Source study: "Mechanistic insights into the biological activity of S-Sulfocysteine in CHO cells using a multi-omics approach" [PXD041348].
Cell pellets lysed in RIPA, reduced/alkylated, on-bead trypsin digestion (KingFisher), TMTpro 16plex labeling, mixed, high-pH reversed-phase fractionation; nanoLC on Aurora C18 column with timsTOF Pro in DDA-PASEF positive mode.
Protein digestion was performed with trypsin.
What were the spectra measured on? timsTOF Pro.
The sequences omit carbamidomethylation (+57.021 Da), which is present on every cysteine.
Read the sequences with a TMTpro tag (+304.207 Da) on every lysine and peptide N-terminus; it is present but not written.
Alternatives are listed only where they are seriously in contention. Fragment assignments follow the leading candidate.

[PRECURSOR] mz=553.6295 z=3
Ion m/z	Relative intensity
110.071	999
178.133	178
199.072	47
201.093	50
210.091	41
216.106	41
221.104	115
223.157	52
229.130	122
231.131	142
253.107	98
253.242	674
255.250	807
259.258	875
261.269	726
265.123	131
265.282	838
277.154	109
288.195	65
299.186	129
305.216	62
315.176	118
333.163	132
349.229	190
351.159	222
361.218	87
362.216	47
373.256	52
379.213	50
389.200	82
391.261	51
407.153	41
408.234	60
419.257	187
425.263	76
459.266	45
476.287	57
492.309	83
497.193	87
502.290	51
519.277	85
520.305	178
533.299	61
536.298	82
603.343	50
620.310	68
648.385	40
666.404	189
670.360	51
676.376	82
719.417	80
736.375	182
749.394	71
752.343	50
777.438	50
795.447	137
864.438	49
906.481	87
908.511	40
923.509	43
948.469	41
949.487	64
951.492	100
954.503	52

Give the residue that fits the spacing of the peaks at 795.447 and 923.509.
The peaks are 128.062 apart, matching glutamine (Q) with residue mass 128.059.

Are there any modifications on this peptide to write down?
None to report.

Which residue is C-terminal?
R = arginine.

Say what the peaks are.
425.263: y(3) +HIR
666.404: y(5) +LQ
795.447: y(6) +E
923.509: y(7) +Q
419.257: b(1) +N
520.305: b(2) +T
736.375: b(4) +TD
864.438: b(5) +Q
408.234: y(3)-NH3
536.298: y(4)-NH3
777.438: y(6)-H2O
906.481: y(7)-NH3
502.290: b(2)-H2O
603.343: b(3)-H2O
391.261: a(1)
492.309: a(2)
110.071: Imm-H
305.216: intact tag

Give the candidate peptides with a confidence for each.
1. NTTDQELQHIR, high

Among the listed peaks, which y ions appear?
y3, y5, y6 and y7.

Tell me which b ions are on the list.
b1, b2, b4 and b5.

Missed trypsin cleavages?
There are none.

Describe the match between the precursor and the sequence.
Theoretical m/z = 553.6309, thus error = -2.5 ppm.